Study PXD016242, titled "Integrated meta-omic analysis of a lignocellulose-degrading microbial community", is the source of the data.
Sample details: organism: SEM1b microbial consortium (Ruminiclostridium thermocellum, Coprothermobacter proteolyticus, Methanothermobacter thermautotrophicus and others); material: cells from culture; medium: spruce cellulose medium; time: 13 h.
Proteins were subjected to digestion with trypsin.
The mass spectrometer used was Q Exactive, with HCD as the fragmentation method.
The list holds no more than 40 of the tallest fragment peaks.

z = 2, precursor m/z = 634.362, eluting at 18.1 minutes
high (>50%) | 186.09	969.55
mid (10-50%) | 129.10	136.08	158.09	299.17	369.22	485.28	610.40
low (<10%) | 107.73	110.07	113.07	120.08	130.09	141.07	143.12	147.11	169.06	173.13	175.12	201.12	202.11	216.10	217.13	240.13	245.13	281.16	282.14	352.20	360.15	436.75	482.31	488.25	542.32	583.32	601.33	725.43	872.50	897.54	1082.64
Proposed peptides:
#1 NAIPFDKLPPR (prob. 99%)
Mods: none; Formula: C59H94N16O15; Share of listed intensity explained: 82%; Bond coverage: 8 of 10; From protein: Serine hydroxymethyltransferase (glyA, B5Y8G6); Location: 343-353; Organism: Coprothermobacter proteolyticus; Order not shown by the fragments: N1-A2
Interpreted peaks: imm(F) (120.08); a2 (158.09); b2-NH3 (169.06); y1 (175.12); b2 (186.09); PF-CO internal (217.13); PF internal (245.13); b3-H2O (281.16); b3-NH3 (282.14); b3 (299.17); y3-NH3 (352.20); PFD internal (360.15); y3 (369.22); y7²⁺ (436.75); y4 (482.31); y8²⁺ (485.28); PFDK internal (488.25); PFDKL internal (601.33); y5 (610.40); y6 (725.43); y7 (872.50); y8 (969.55); y9 (1082.64)